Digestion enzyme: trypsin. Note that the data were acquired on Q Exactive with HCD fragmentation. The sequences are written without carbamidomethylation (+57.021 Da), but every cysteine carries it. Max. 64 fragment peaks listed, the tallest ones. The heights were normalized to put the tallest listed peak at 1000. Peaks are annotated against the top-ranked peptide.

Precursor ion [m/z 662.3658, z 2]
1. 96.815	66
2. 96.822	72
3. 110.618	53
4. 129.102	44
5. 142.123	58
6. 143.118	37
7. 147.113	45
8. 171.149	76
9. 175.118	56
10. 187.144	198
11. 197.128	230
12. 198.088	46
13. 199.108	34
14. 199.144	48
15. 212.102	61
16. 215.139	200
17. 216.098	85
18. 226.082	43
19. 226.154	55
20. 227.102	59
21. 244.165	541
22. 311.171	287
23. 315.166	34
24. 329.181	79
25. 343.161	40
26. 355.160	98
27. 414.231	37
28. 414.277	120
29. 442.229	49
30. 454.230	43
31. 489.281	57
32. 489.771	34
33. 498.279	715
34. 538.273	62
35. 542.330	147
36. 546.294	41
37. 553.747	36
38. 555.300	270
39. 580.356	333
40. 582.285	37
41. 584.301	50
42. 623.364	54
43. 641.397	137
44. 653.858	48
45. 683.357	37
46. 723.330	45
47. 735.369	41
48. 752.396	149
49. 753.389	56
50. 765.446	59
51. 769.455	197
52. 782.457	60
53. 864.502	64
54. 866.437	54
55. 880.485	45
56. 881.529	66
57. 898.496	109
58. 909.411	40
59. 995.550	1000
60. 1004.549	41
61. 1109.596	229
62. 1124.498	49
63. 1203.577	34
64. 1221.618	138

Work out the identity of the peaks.
- y1-18, 129.102
- y1, 147.113
- a2, 187.144
- b2-18, 197.128
- int. TN-18, 198.088
- int. PE-28, 199.108
- int. NP, 212.102
- b2, 215.139
- int. TN, 216.098
- y2-18, 226.154
- int. PE, 227.102
- y2, 244.165
- b3-18, 311.171
- b3, 329.181
- int. PEQ, 355.160
- int. PEQV, 454.230
- y9-17^2, 489.771
- y9^2, 498.279
- y5, 542.330
- y10-18^2, 546.294
- y10^2, 555.300
- int. PEQVQ, 582.285
- y6, 641.397
- parent-17^2, 653.858
- y7, 769.455
- y8-18, 880.485
- y8, 898.496
- y9, 995.550
- y10, 1109.596

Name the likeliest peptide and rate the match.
{"LTNPEQVQGLPK": 0.99}

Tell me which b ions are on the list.
b2 and b3.

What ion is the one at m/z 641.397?
It is y6 at m/z 641.397: the last 6 residues (VQGLPK), charge 1+.

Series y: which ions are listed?
y1, y2, y5, y6, y7, y8, y9 and y10.

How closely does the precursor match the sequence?
A theoretical m/z of 662.3670 puts the error at -1.8 ppm.